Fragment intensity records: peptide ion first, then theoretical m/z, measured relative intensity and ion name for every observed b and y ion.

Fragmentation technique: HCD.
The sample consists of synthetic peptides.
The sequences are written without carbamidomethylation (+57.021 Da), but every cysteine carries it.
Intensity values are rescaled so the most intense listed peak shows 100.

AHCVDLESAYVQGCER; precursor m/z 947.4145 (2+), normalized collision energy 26
x=175.1190 y=13 (y1)
x=209.1033 y=100 (b2)
x=369.1339 y=62 (b3)
x=468.2024 y=32 (b4)
x=521.2137 y=30 (y4)
x=583.2293 y=42 (b5)
x=649.2722 y=27 (y5)
x=696.3134 y=13 (b6)
x=748.3406 y=16 (y6)
x=825.3560 y=32 (b7)
x=911.4040 y=42 (y7)
x=911.8960 y=15 (y15++)
x=912.3880 y=58 (b8)
x=983.4251 y=14 (b9)
x=1069.4731 y=63 (y9)
x=1198.5157 y=41 (y10)
x=1311.5997 y=14 (y11)
x=1426.6267 y=31 (y12)

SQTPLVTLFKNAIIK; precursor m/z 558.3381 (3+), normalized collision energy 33
x=147.1128 y=26 (y1)
x=187.1441 y=3 (y3++)
x=216.0979 y=100 (b2)
x=260.1969 y=26 (y2)
x=317.1456 y=22 (b3)
x=343.7316 y=2 (y6++)
x=373.2809 y=3 (y3)
x=417.2658 y=6 (y7++)
x=444.3181 y=3 (y4)
x=473.8078 y=4 (y8++)
x=524.3317 y=17 (y9++)
x=558.3610 y=16 (y5)
x=573.8659 y=25 (y10++)
x=626.3508 y=4 (b6)
x=630.4079 y=19 (y11++)
x=650.8666 y=3 (b12++)
x=678.9343 y=93 (y12++)
x=686.4559 y=18 (y6)
x=729.4581 y=56 (y13++)
x=833.5244 y=30 (y7)
x=946.6084 y=18 (y8)
x=1047.6561 y=42 (y9)
x=1146.7245 y=17 (y10)
x=1259.8086 y=5 (y11)

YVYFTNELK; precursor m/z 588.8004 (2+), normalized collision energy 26
x=147.1128 y=2 (y1)
x=260.1969 y=3 (y2)
x=263.1390 y=48 (b2)
x=389.2395 y=1 (y3)
x=426.2024 y=6 (b3)
x=457.7346 y=8 (y7++)
x=503.2824 y=4 (y4)
x=604.3301 y=18 (y5)
x=751.3985 y=26 (y6)
x=914.4618 y=100 (y7)
x=1013.5302 y=7 (y8)

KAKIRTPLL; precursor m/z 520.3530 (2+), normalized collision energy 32
x=132.1019 y=5 (y1)
x=200.1394 y=14 (b2)
x=245.1860 y=2 (y2)
x=328.2343 y=4 (b3)
x=342.2387 y=7 (y3)
x=398.2636 y=6 (b7++)
x=420.7869 y=25 (y7++)
x=443.2864 y=3 (y4)
x=454.8056 y=41 (b8++)
x=456.3055 y=12 (y8++)
x=597.4195 y=4 (b5)
x=599.3875 y=18 (y5)
x=698.4672 y=6 (b6)
x=712.4716 y=46 (y6)
x=840.5665 y=76 (y7)
x=908.6040 y=5 (b8)
x=911.6036 y=100 (y8)

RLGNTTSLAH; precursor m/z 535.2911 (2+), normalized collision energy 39
x=156.0768 y=100 (y1)
x=227.1139 y=21 (y2)
x=340.1979 y=1 (y3)
x=441.2568 y=2 (b4)
x=542.3045 y=2 (b5)
x=643.3522 y=3 (b6)
x=730.3842 y=16 (b7)
x=843.4683 y=13 (b8)
x=914.5054 y=14 (b9)

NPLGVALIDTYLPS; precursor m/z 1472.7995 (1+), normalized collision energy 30
x=203.1026 y=7 (y2)
x=212.1030 y=9 (b2)
x=325.1870 y=19 (b3)
x=382.2085 y=32 (b4)
x=481.2769 y=51 (b5)
x=552.3140 y=100 (b6)
x=665.3981 y=95 (b7)
x=778.4822 y=48 (b8)
x=893.5091 y=21 (b9)
x=994.5568 y=16 (b10)
x=1157.6201 y=8 (b11)